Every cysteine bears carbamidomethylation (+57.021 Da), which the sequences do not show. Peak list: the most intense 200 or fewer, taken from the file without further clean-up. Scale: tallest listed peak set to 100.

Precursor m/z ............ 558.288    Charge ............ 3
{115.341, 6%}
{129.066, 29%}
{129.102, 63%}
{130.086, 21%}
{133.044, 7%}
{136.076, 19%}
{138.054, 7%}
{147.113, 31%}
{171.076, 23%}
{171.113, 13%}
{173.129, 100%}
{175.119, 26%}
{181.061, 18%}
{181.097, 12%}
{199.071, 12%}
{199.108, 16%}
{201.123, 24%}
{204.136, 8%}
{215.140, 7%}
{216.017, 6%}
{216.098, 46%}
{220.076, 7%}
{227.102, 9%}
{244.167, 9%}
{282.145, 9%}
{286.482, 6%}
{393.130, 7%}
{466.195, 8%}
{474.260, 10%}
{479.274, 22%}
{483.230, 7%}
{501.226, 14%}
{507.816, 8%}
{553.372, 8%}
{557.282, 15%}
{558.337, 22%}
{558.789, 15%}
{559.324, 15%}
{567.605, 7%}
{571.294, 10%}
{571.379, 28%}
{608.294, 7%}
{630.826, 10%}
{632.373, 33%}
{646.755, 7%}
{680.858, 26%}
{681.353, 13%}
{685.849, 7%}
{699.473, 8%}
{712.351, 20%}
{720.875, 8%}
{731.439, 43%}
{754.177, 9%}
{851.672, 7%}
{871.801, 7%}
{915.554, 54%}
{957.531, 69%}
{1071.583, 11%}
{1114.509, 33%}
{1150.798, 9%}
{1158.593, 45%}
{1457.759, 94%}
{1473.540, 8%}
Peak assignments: y1 (147.113), y5 (632.373), y6 (731.439), y8 (957.531), y8(2+) (479.274), y9 (1071.583), y12(2+) (680.858), y13 (1457.759), b2 (216.098), y1-H2O (129.102), y1-NH3 (130.086), y10-NH3(2+) (571.294), y13-NH3(2+) (720.875), b2-NH3 (199.071)
Peptide call: TNPTTSNPEVSIREK
Confidence: almost certain
PTMs: none; Elemental formula: C69H117N21O27; Share of listed intensity explained: 39%; Bond coverage: 7 of 14; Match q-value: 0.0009; Taxon: Arabidopsis thaliana

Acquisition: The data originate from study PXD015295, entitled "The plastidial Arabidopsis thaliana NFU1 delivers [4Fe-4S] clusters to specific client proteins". The sample originates from Arabidopsis thaliana. Sample details: material: seedlings; time: 14 days; extract: anti-GFP co-immunoprecipitate. Enzyme used for proteolysis: trypsin. Spectrometer: Q Exactive. Note that fragments of known charge are reported as if singly charged.